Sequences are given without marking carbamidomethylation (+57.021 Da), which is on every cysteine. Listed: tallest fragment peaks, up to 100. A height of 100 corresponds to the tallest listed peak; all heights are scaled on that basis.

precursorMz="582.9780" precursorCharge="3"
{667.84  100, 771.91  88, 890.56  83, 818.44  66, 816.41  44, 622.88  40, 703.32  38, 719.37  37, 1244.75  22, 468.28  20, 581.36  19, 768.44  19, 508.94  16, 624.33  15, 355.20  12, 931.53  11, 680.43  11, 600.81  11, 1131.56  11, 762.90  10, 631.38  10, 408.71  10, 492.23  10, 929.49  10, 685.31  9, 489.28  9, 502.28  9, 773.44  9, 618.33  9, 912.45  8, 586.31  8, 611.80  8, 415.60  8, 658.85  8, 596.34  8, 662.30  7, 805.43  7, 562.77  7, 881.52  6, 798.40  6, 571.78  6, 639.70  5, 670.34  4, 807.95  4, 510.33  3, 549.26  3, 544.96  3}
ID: HPDAAPNLIVTEAKDR
Confidence: very high
PTMs: none
Formula: C75H123N23O25
Calculated mass: 1745.9060 Da
Error: +3.5 ppm
Share of listed intensity explained: 32%
Bond coverage: 8 of 15
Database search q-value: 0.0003
Observed mass: 1745.912 Da
Order not fixed by the main ion series: P2-A5, P6-N7, A13-R16
Peak annotations:
489.28,y4
618.33,y5
719.37,y6
818.44,y7
931.53,y8
805.43,y15^2
492.23,b5
703.32,b7
816.41,b8
408.71,b8^2
929.49,b9
685.31,b7-H2O
798.40,b8-H2O
912.45,b9-NH3

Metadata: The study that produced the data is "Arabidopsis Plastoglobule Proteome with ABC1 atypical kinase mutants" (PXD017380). Sampled organism(s): Arabidopsis thaliana. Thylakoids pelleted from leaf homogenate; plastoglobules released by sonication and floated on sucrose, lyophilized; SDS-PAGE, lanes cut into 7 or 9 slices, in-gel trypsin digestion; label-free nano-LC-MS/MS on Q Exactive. Experimental condition: strain: Col-0; time: 2.5 weeks growth; medium: soil, 16 hour photoperiod. Digested with trypsin. Instrument: Q Exactive.